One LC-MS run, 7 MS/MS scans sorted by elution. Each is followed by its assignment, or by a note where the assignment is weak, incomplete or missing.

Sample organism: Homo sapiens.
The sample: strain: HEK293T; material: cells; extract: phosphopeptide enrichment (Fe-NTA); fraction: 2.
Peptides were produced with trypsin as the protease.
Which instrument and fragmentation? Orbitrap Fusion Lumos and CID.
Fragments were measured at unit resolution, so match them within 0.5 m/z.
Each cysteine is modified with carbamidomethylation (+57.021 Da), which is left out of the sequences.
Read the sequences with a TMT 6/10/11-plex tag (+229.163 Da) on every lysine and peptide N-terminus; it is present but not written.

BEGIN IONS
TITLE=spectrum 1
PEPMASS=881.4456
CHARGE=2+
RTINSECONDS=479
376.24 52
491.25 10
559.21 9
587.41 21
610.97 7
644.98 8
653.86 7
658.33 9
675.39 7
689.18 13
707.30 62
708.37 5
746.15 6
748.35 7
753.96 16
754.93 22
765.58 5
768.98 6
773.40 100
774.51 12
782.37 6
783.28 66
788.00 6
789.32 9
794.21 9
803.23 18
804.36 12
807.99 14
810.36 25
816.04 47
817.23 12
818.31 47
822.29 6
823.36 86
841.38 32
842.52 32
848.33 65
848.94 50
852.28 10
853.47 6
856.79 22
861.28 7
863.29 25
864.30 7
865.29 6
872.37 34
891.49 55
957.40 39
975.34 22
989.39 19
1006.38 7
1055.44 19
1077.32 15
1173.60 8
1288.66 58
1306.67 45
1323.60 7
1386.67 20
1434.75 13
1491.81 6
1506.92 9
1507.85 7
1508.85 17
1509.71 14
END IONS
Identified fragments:
ion	m/z
y1	376.24
y2	491.25
b1	587.41
b8-H3PO4(2+)	644.98
b2	658.33
y4	707.30
y4 isotope	708.37
b3	773.40
b3 isotope	774.51
y5	822.29
b4-H3PO4	842.52
p-H2O(2+)	872.37
y6-H3PO4	891.49
y6	989.39
y7-H3PO4	1006.38
b5	1055.44
y8-H3PO4	1077.32
b7-H3PO4	1173.60
b8-H3PO4	1288.66
b8	1386.67
Shortlist:
1) KADS[Phospho]DSEDK, probability 95%
Modifications: phosphorylation on S4
Explained intensity: 39%
From protein: Chromobox protein homolog 1 (CBX1, P83916)
Taxon: Homo sapiens

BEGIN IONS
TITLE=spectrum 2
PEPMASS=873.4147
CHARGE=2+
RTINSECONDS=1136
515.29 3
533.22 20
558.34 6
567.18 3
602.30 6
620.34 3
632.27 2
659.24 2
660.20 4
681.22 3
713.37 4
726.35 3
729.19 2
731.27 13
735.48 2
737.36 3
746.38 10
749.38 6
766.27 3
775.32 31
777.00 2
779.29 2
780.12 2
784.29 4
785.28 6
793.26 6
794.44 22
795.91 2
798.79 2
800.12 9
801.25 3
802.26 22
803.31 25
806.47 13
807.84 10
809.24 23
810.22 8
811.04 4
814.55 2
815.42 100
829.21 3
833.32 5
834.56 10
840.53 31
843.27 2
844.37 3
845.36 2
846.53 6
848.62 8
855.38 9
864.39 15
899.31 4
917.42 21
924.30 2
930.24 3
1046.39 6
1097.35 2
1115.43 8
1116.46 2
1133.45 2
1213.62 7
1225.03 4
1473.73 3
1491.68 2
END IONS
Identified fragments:
ion	m/z
b3-H2O	515.29
b3	533.22
y6-H3PO4	602.30
y7-H3PO4	731.27
b12-H3PO4(2+)	737.36
b5-H2O	784.29
b5-NH3	785.28
b5	802.26
y7	829.21
y8-H3PO4	846.53
p-H2O(2+)	864.39
b6-H2O	899.31
b6	917.42
b7	1046.39
y10-H3PO4	1115.43
y10-H3PO4 isotope	1116.46
y10	1213.62
b12-H3PO4	1473.73
Shortlist:
1) TSDLRDEAS[Phospho]SVTR, probability 35%
2) TSDLRDEASS[Phospho]VTR, probability 35%
3) TSDLRDEASSVT[Phospho]R, probability 15%
4) TS[Phospho]DLRDEASSVTR, probability 10%
From protein: Zinc finger CCCH domain-containing protein 18 (ZC3H18, Q86VM9)
Taxon: Homo sapiens

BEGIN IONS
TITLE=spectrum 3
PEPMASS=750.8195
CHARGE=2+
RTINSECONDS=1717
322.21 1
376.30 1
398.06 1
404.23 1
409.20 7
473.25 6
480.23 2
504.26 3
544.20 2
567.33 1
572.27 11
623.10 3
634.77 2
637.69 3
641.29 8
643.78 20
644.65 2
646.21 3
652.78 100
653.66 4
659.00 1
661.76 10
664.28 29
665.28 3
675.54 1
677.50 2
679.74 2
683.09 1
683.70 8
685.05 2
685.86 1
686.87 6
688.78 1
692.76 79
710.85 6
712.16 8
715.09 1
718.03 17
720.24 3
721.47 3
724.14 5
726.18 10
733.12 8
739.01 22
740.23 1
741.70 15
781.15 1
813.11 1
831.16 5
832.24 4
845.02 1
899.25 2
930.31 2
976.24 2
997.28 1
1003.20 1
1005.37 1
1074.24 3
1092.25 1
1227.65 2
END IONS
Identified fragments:
ion	m/z
y3	409.20
b3-H3PO4	473.25
y4	480.23
b4-H3PO4	572.27
y6-H2O	646.21
y6	664.28
y6 isotope	665.28
y7-H3PO4	733.12
p-H2O(2+)	741.70
y7	831.16
y8	930.31
b8-H2O	1074.24
Shortlist:
1) SSS[Phospho]VS[Phospho]PSASFR, probability 85%
2) S[Phospho]SSVS[Phospho]PSASFR, probability 10%
3) SS[Phospho]SVS[Phospho]PSASFR, probability 5%
Modifications: phosphorylation on S3 and phosphorylation on S5
Explained intensity: 21%
From protein: Transducin-like enhancer protein 4 (TLE4, Q04727)
Taxon: Homo sapiens

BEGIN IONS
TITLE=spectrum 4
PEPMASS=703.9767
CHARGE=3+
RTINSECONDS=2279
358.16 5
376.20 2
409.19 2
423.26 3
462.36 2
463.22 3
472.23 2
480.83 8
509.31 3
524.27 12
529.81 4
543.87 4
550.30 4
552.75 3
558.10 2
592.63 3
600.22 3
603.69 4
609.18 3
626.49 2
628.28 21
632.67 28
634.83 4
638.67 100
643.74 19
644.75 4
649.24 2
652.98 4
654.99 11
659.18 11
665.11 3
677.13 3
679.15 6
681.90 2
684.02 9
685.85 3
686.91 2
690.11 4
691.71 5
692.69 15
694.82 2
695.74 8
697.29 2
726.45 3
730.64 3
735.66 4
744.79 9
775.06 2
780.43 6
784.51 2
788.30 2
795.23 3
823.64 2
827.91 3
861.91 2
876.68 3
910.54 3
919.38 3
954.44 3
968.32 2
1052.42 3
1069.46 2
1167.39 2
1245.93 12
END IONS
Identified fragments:
ion	m/z
b1	358.16
b6-H3PO4(2+)	423.26
b7-H3PO4(2+)	480.83
b8-H3PO4(2+)	509.31
b3-H3PO4	524.27
y5	628.28
y11-H2O(2+)	643.74
y11(2+)	652.98
b11-H3PO4(2+)	692.69
y6-H3PO4	697.29
y13(2+)	744.79
y6	795.23
y15-H3PO4(2+)	827.91
b14-H3PO4(2+)	861.91
b15-H3PO4(2+)	919.38
y9-H3PO4	954.44
y9	1052.42
y10-H3PO4	1069.46
y10	1167.39
Shortlist:
1) QPS[Phospho]PSHDGSLS[Phospho]PLQDR, probability 95%
Modifications: phosphorylation on S3 and phosphorylation on S11
Explained intensity: 30%
From protein: Protein phosphatase 1 regulatory subunit 14A (PPP1R14A, Q96A00)
Taxon: Homo sapiens

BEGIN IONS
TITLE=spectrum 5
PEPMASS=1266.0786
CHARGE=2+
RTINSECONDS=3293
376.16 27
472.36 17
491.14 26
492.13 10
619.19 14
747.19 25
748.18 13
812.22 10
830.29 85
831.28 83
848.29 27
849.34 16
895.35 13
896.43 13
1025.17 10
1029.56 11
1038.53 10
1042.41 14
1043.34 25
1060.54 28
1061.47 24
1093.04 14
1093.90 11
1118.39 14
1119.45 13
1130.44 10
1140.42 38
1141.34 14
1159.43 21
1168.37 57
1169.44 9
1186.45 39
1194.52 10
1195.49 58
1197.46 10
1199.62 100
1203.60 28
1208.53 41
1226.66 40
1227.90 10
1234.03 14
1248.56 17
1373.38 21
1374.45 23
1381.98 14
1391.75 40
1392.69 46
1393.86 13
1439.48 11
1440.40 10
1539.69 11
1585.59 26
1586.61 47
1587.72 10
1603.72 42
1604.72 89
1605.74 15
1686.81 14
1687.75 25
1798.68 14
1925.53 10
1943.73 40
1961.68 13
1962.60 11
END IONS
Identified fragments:
ion	m/z
y1	376.16
b2	472.36
y2	491.14
y2 isotope	492.13
b3	619.19
b4	747.19
b4 isotope	748.18
b5-H3PO4	830.29
y6	895.35
b6	1025.17
b16-H3PO4(2+)	1029.56
b7-H3PO4	1042.41
b7	1140.42
b7 isotope	1141.34
y10-NH3	1374.45
y10	1391.75
y12-H2O	1585.59
y12-NH3	1586.61
y12-NH3 isotope	1587.72
y12	1603.72
y13-H3PO4	1686.81
b14	1925.53
y15-H3PO4	1961.68
y15-H3PO4 isotope	1962.60
Shortlist:
1) ELFQT[Phospho]PDHTEESTTDDK, probability 80%
2) ELFQTPDHT[Phospho]EESTTDDK, probability 10%
From protein: Proliferation marker protein Ki-67 (MKI67, P46013)
Taxon: Homo sapiens

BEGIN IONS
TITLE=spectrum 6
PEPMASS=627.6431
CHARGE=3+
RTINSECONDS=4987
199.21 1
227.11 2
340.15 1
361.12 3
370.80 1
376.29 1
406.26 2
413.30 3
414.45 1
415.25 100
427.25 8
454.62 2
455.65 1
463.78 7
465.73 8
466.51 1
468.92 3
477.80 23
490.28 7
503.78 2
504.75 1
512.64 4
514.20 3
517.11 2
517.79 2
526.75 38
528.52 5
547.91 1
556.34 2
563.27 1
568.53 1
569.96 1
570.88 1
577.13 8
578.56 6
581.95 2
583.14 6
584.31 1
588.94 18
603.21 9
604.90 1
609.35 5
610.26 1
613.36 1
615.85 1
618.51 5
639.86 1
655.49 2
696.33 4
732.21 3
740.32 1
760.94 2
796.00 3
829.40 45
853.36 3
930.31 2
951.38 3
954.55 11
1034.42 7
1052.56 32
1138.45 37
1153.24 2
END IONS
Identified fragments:
ion	m/z
y3	361.12
y7(2+)	415.25
y8(2+)	465.73
b7-H3PO4(2+)	477.80
y4	490.28
b7-H2O(2+)	517.79
b7(2+)	526.75
y5	603.21
b10(2+)	696.33
y6	732.21
b11(2+)	760.94
y7	829.40
b6-H3PO4	853.36
y8	930.31
b6	951.38
b7-H3PO4	954.55
b7-H2O	1034.42
b7	1052.56
Shortlist:
1) VLNDS[Phospho]LTPEIEADR, probability 99%
Modifications: phosphorylation on S5
Explained intensity: 65%
From protein: Dachshund homolog 1 (DACH1, Q9UI36)
Taxon: Homo sapiens

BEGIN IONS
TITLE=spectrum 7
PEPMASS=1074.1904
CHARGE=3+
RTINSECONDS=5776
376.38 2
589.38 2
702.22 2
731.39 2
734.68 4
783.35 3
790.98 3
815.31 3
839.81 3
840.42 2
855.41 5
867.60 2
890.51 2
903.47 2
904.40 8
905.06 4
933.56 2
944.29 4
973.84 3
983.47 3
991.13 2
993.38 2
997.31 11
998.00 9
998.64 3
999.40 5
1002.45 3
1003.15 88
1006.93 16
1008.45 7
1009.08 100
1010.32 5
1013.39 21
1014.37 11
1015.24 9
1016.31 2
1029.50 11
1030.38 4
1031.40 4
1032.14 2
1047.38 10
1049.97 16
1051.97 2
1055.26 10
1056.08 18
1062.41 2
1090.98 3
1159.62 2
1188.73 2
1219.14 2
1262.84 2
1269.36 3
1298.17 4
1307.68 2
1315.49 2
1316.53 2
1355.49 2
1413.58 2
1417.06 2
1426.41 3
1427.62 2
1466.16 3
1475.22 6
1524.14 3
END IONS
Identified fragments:
ion	m/z
b3	589.38
y6	731.39
b9-H3PO4(2+)	734.68
b10-H3PO4(2+)	790.98
b5	815.31
b11-H3PO4(2+)	855.41
b11(2+)	904.40
y15-H2O(2+)	998.00
y15(2+) or y16-H3PO4(2+)	1006.93
b7-H3PO4 or y9-NH3	1013.39
b14-H3PO4(2+) or y16-NH3(2+)	1047.38
y16(2+)	1055.26
y10	1159.62
y12	1413.58
b21(2+)	1466.16
Shortlist:
1) TEELIES[Phospho]PKLESS[Phospho]EGEIIQTVDR, probability 60%
2) TEELIES[Phospho]PKLES[Phospho]SEGEIIQTVDR, probability 40%
From protein: Protein SCAF11 (SCAF11, Q99590)
Taxon: Homo sapiens